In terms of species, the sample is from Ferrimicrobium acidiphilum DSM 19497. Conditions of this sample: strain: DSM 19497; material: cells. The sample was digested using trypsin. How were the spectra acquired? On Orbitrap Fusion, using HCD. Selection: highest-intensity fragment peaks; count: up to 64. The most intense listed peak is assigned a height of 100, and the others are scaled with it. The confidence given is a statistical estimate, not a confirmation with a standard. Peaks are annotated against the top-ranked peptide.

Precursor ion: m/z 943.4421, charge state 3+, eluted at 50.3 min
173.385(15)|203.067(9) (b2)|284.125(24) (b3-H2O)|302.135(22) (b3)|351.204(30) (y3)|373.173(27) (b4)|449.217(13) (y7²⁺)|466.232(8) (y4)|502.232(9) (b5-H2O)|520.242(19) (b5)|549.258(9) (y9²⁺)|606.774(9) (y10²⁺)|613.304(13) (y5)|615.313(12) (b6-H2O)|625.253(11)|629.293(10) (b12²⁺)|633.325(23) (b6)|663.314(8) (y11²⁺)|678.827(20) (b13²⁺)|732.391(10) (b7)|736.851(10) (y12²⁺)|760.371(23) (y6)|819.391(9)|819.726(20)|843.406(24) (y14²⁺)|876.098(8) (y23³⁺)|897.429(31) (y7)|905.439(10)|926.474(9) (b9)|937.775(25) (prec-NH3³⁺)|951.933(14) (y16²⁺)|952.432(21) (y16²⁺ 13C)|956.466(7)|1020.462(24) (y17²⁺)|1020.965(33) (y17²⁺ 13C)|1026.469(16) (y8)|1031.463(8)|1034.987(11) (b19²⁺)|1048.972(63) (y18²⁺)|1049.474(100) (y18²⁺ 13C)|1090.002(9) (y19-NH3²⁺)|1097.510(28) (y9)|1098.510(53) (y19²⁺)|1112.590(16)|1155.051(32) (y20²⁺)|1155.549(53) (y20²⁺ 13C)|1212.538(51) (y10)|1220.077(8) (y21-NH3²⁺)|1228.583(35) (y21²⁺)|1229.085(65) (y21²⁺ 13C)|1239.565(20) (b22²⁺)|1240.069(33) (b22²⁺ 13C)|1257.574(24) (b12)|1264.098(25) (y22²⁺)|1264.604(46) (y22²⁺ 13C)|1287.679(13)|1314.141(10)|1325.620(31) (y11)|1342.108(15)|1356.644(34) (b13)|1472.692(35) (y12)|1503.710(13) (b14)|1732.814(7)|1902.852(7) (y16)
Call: DSVAFLVGHGC(+57.02)NVFLDAEHFFDGFK, 0.99
PTMs: carbamidomethylation on C11
Molecular formula: C131H182N32O37S
Monoisotopic mass: 2827.3064 Da
Explained intensity: 90%
Cleavages seen: 20 of 24
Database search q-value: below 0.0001
Protein: Citramalate synthase (leuA2, A0A0D8FW24)
Protein positions: 91-115
Taxon: Ferrimicrobium acidiphilum
Neutral mass: 2827.304 Da
Order not shown by the fragments: D1-S2, G10-C11, G23-K25